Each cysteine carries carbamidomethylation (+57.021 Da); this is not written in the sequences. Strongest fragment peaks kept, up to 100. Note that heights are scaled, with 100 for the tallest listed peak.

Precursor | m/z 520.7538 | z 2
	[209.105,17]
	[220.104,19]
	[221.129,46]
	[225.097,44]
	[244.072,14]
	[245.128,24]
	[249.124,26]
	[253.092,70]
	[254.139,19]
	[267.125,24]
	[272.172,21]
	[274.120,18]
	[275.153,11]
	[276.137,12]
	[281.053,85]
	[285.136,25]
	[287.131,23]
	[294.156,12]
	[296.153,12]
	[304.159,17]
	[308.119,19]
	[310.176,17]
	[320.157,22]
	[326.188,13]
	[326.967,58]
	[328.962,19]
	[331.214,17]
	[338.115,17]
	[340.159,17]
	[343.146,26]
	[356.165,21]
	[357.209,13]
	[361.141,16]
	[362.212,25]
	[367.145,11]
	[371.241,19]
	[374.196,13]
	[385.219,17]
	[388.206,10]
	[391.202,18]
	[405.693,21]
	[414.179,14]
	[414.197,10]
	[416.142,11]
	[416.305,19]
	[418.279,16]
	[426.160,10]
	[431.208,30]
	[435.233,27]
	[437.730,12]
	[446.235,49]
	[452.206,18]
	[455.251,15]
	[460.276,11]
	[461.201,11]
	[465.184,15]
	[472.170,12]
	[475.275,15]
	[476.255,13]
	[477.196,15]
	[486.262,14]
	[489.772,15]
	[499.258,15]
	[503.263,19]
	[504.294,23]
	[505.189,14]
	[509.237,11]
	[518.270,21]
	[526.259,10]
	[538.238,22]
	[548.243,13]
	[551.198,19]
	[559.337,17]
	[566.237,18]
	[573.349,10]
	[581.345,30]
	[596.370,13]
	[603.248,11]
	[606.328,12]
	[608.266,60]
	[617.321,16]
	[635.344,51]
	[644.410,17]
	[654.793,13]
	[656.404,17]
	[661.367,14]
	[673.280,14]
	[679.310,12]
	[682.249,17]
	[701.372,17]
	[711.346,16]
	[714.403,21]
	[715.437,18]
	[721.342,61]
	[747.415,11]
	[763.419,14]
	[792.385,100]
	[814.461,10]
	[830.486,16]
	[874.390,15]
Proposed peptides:
1) TFAICCLR (85%)
Molecular formula: C44H73N13O12S2
Calculated monoisotopic mass: 1039.4943 Da
Bond coverage: 3 of 7
Observed mass: 1039.493 Da
Residues the ladder does not order: T1-F2, C5-R8
Identified fragments:
608.266 → y4
721.342 → y5
792.385 → y6
249.124 → b2
320.157 → b3
431.208 → y3-17
221.129 → a2

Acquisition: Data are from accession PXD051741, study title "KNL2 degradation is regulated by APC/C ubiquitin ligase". The sample was taken from Arabidopsis thaliana. Sample details: extract: IgG bead affinity purification, in-gel tryptic digest. The protein sample was treated with trypsin for digestion. What were the spectra measured on? maXis.